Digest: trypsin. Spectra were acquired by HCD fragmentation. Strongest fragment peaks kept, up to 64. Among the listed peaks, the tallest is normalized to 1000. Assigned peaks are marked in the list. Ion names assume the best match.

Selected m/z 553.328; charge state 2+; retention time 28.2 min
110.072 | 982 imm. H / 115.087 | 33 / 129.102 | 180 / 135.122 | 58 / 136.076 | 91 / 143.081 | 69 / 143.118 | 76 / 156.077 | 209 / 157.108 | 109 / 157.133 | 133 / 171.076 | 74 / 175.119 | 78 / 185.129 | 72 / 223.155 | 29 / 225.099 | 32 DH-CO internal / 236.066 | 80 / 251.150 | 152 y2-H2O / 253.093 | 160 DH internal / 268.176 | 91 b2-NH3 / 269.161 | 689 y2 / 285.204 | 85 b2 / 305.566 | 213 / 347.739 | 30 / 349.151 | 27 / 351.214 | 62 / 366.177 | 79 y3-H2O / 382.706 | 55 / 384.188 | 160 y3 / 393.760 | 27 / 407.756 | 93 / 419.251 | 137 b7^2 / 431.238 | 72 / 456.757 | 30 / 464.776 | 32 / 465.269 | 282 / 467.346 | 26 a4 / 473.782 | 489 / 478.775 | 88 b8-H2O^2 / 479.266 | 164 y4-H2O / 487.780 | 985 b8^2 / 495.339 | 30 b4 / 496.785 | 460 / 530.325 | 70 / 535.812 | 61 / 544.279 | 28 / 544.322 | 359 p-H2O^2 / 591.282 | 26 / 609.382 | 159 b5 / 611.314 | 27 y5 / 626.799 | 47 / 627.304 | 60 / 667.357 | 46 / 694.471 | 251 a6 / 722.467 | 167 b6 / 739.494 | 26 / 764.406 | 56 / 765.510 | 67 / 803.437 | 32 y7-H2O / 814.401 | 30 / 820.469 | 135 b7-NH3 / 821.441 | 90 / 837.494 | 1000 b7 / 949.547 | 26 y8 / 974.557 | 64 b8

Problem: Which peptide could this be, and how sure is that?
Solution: RKPLNIDHL [99%]

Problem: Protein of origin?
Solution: Troponin T, fast skeletal muscle (Tnnt3, Q9QZ47), residues 197 to 205.

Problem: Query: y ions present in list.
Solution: y2, y3, y5 and y8.

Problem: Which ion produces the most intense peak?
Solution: m/z 837.494: b7, the first 7 residues (RKPLNID), charge 1+.

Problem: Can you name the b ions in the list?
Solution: b2, b4, b5, b6, b7 and b8.